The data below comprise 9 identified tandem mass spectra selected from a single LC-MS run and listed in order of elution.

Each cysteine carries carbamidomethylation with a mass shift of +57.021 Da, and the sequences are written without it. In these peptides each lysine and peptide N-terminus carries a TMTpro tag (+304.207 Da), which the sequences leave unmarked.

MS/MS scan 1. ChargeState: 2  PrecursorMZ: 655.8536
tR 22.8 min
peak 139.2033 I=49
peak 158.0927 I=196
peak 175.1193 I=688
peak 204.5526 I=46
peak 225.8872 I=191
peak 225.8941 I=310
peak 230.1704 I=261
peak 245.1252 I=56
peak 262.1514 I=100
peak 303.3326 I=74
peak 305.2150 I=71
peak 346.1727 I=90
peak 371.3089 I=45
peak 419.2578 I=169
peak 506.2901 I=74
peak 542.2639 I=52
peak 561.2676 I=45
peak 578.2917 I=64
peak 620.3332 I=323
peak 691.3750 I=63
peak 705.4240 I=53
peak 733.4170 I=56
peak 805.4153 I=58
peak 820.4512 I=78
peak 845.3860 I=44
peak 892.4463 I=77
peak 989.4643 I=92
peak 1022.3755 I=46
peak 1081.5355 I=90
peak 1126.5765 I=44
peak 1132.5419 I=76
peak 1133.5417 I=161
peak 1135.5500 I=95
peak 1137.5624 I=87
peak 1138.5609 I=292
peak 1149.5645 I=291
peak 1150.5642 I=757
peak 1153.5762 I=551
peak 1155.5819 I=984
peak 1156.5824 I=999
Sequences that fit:
1. NSNLSQTSR, probability 0.99
Modifications: only the fixed ones
Monoisotopic mass: 1309.6911 Da
Bonds covered: 7 of 8
Labelled peaks: [(158.09, "y1-NH3"), (175.12, "y1"), (245.13, "y2-NH3"), (262.15, "y2"), (305.22, "whole tag"), (346.17, "y3-NH3"), (419.26, "b1"), (506.29, "b2"), (561.27, "y5-NH3"), (578.29, "y5"), (620.33, "b3"), (691.38, "y6"), (705.42, "a4"), (733.42, "b4"), (805.42, "y7"), (820.45, "b5"), (892.45, "y8")]

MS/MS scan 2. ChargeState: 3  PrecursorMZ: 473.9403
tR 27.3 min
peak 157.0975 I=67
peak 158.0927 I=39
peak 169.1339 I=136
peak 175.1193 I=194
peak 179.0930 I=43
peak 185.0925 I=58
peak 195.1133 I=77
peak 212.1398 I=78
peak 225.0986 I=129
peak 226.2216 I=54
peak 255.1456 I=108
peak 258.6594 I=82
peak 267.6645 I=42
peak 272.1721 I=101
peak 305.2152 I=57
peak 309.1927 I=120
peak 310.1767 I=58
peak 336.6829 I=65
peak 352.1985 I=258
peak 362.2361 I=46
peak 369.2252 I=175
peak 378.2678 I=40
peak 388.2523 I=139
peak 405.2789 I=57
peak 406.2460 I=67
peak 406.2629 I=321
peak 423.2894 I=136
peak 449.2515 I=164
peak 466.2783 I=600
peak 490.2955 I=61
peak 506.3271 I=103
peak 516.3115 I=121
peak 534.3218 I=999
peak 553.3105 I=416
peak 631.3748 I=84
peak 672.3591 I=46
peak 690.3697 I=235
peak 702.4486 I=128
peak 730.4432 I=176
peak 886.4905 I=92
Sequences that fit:
1. TQPVHSPPPR, probability 0.99
Modifications: only the fixed ones
Monoisotopic mass: 1418.7955 Da
Bonds covered: 9 of 9
Labelled peaks: [(157.10, "internal SP-CO"), (158.09, "y1-NH3"), (175.12, "y1"), (185.09, "internal SP"), (195.11, "internal PP"), (225.10, "internal HS"), (255.15, "y2-NH3"), (272.17, "y2"), (305.22, "whole tag"), (336.68, "y6-H2O^2"), (352.20, "y3-NH3"), (369.23, "y3"), (378.27, "a1"), (406.26, "b1"), (449.25, "y4-NH3"), (466.28, "y4"), (506.33, "a2"), (516.31, "b2-H2O"), (534.32, "b2"), (553.31, "y5"), (631.37, "b3"), (672.36, "y6-H2O"), (690.37, "y6"), (702.45, "a4"), (730.44, "b4"), (886.49, "y8")]

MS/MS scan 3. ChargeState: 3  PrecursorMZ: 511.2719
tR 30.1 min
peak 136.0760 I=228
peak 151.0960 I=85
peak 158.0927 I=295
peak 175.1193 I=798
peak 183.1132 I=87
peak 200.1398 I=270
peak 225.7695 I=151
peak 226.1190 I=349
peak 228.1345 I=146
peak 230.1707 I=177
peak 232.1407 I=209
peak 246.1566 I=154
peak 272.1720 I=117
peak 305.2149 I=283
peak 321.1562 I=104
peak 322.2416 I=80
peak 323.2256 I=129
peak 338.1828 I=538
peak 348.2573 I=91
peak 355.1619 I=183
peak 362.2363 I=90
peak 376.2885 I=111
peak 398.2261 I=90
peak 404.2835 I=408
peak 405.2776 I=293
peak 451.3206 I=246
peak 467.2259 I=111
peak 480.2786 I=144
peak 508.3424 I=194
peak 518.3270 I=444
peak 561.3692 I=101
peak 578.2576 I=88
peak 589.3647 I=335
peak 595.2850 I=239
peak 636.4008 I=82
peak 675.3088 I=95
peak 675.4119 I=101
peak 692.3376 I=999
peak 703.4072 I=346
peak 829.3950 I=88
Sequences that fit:
1. VNANHPQEYR, probability 0.99
Modifications: only the fixed ones
Monoisotopic mass: 1530.7864 Da
Bonds covered: 9 of 9
Labelled peaks: [(136.08, "Y immonium"), (158.09, "y1-NH3"), (175.12, "y1"), (226.12, "internal PQ"), (305.21, "whole tag"), (321.16, "y2-NH3"), (338.18, "y2"), (355.16, "internal PQE"), (376.29, "a1"), (404.28, "b1"), (467.23, "y3"), (518.33, "b2"), (561.37, "a3"), (578.26, "y4-NH3"), (589.36, "b3"), (595.29, "y4"), (675.31, "y5-NH3"), (675.41, "a4"), (692.34, "y5"), (703.41, "b4"), (829.40, "y6")]

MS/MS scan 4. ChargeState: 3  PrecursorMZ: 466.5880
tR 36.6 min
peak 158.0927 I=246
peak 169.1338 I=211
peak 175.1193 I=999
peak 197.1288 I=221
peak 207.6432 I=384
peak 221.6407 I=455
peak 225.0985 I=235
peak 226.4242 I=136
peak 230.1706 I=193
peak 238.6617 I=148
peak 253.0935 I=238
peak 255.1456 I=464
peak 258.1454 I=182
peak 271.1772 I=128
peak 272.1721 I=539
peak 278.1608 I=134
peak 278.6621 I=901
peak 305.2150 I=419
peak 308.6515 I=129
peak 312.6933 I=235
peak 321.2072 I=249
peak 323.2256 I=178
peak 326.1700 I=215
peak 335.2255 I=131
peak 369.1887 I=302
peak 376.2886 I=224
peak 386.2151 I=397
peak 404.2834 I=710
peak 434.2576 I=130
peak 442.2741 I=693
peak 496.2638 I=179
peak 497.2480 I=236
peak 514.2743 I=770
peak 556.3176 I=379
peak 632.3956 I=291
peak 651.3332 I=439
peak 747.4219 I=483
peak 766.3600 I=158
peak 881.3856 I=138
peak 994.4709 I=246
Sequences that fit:
1. VLDDHQNPR, probability 0.99
Modifications: only the fixed ones
Monoisotopic mass: 1396.7384 Da
Bonds covered: 8 of 8
Labelled peaks: [(158.09, "y1-NH3"), (175.12, "y1"), (225.10, "internal DH-CO"), (253.09, "internal DH"), (255.15, "y2-NH3"), (272.17, "y2"), (305.22, "whole tag"), (326.17, "y5^2"), (369.19, "y3-NH3"), (376.29, "a1"), (386.22, "y3"), (404.28, "b1"), (496.26, "y4-H2O"), (497.25, "y4-NH3"), (514.27, "y4"), (632.40, "b3"), (651.33, "y5"), (747.42, "b4"), (766.36, "y6"), (881.39, "y7"), (994.47, "y8")]

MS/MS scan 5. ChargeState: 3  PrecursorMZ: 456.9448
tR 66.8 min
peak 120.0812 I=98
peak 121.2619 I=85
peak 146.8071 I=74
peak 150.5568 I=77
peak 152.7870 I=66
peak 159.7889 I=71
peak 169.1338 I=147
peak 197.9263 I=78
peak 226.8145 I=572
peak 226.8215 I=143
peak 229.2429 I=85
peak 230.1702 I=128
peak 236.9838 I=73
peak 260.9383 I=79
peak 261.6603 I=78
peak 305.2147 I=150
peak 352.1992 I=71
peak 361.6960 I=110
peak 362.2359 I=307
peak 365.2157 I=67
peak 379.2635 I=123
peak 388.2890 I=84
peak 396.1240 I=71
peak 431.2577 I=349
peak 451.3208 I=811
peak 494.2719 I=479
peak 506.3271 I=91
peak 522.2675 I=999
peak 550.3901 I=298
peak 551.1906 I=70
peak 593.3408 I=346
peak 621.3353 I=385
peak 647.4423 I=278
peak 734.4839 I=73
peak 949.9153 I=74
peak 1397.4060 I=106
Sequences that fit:
1. GCVTPVK, probability 0.98
Modifications: only the fixed ones
Monoisotopic mass: 1367.8092 Da
Bonds covered: 6 of 6
Labelled peaks: [(305.21, "whole tag"), (362.24, "b1"), (451.32, "y1"), (494.27, "a2"), (522.27, "b2"), (550.39, "y2"), (593.34, "a3"), (621.34, "b3"), (647.44, "y3")]

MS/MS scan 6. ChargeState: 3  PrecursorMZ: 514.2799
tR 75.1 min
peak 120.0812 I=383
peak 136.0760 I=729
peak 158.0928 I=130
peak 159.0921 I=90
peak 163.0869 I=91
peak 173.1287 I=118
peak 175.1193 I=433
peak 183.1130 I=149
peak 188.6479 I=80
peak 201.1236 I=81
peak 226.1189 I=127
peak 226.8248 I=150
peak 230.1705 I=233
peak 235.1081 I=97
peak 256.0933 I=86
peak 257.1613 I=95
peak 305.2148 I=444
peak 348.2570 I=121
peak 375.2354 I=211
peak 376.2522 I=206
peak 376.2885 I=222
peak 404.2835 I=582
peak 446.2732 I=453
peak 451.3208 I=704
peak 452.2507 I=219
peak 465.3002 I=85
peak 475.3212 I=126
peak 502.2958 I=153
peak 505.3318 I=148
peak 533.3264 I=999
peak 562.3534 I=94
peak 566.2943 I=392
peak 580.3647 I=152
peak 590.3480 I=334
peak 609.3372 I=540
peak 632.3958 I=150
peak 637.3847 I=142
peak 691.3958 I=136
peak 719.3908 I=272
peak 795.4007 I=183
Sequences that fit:
1. VEVNGEYATVR, probability 0.90
Modifications: only the fixed ones
Monoisotopic mass: 1539.8218 Da
Bonds covered: 8 of 10
Labelled peaks: [(136.08, "Y immonium"), (158.09, "y1-NH3"), (173.13, "internal TV-CO"), (175.12, "y1"), (183.11, "internal TV-H2O"), (201.12, "internal TV"), (235.11, "internal YA"), (257.16, "y2-NH3"), (305.21, "whole tag"), (375.24, "y3"), (376.29, "a1"), (404.28, "b1"), (446.27, "y4"), (505.33, "a2"), (533.33, "b2"), (609.34, "y5"), (632.40, "b3"), (795.40, "y7")]

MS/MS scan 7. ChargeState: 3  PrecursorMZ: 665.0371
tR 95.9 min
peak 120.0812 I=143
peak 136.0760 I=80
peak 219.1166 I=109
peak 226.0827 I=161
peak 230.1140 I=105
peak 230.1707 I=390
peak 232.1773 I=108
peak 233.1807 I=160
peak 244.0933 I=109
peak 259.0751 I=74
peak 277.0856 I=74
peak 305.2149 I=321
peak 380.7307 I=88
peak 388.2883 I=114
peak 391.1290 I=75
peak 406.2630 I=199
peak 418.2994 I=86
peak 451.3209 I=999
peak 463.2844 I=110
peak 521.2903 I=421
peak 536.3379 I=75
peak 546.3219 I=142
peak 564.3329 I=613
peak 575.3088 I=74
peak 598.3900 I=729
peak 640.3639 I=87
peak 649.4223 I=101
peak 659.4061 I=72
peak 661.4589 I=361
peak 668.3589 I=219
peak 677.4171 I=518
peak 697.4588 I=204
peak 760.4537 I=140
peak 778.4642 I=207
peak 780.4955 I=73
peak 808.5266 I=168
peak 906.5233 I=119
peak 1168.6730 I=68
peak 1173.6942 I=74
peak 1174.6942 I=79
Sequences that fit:
1. TGTLTQNEM(+15.99)VFK, probability 0.99
Modifications: oxidation on M9
Monoisotopic mass: 1992.0847 Da
Bonds covered: 9 of 11
Labelled peaks: [(120.08, "F immonium"), (226.08, "internal NE-H2O"), (230.11, "internal TQ"), (244.09, "internal NE"), (259.08, "internal EM(+15.99)-H2O"), (277.09, "internal EM(+15.99)"), (305.21, "whole tag"), (391.13, "internal NEM(+15.99)"), (406.26, "b1"), (451.32, "y1"), (463.28, "b2"), (536.34, "a3"), (546.32, "b3-H2O"), (564.33, "b3"), (598.39, "y2"), (649.42, "a4"), (659.41, "b4-H2O"), (677.42, "b4"), (697.46, "y3"), (760.45, "b5-H2O"), (778.46, "b5"), (780.50, "y4-CH4SO"), (906.52, "b6")]

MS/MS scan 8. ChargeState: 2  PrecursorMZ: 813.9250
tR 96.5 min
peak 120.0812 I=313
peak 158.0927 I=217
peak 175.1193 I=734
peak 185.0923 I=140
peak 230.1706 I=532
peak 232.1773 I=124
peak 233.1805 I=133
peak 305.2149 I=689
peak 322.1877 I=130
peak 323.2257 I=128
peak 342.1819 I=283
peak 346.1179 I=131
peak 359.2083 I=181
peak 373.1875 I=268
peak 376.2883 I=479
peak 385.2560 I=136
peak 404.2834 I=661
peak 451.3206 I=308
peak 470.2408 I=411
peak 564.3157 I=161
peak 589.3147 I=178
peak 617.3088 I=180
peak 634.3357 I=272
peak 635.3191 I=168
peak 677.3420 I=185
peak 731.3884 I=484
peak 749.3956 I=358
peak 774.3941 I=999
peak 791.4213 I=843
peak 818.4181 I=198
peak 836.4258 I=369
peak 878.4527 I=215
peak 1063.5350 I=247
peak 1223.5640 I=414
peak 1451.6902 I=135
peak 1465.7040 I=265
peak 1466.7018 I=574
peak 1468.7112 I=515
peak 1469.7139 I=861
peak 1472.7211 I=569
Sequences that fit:
1. VCGQSPPFQFR, probability 0.99
Modifications: only the fixed ones
Monoisotopic mass: 1625.8309 Da
Bonds covered: 6 of 10
Labelled peaks: [(120.08, "F immonium"), (158.09, "y1-NH3"), (175.12, "y1"), (185.09, "internal SP"), (305.21, "whole tag"), (322.19, "y2"), (342.18, "internal PPF"), (346.12, "internal CGQ"), (373.19, "internal PFQ"), (376.29, "a1"), (404.28, "b1"), (470.24, "internal PPFQ"), (564.32, "b2"), (617.31, "internal PPFQF"), (677.34, "y5-NH3"), (731.39, "b4-H2O"), (749.40, "b4"), (774.39, "y6-NH3"), (791.42, "y6"), (818.42, "b5-H2O"), (836.43, "b5"), (878.45, "y7"), (1063.54, "y9"), (1223.56, "y10")]

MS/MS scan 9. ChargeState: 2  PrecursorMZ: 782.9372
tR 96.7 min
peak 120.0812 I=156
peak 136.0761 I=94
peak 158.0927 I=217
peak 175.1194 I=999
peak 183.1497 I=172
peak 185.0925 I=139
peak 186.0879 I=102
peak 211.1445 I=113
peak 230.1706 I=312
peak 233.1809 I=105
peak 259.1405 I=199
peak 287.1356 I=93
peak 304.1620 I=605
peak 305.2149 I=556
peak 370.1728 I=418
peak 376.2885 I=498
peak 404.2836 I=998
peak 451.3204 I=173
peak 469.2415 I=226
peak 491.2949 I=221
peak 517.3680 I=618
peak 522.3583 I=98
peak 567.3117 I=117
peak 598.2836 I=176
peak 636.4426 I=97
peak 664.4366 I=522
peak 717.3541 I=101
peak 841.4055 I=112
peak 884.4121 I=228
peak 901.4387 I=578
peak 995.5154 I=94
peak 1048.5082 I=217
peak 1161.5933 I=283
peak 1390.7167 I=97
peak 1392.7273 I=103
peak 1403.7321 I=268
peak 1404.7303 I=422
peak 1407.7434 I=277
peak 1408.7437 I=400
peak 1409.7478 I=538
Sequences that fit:
1. VLFPSGQVEER, probability 0.99
Modifications: only the fixed ones
Monoisotopic mass: 1563.8581 Da
Bonds covered: 6 of 10
Labelled peaks: [(120.08, "F immonium"), (158.09, "y1-NH3"), (175.12, "y1"), (185.09, "internal PS"), (186.09, "internal GQ"), (287.14, "y2-NH3"), (304.16, "y2"), (305.21, "whole tag"), (370.17, "internal PSGQ"), (376.29, "a1"), (404.28, "b1"), (469.24, "internal PSGQV"), (517.37, "b2"), (598.28, "internal PSGQVE"), (636.44, "a3"), (664.44, "b3"), (717.35, "y6"), (884.41, "y8-NH3"), (901.44, "y8"), (1048.51, "y9"), (1161.59, "y10")]

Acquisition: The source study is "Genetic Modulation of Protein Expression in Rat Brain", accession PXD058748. Biological source: Rattus norvegicus. The sample: material: whole brain. Protease used: trypsin. Fragmentation was carried out by HCD, with Orbitrap Fusion as the instrument.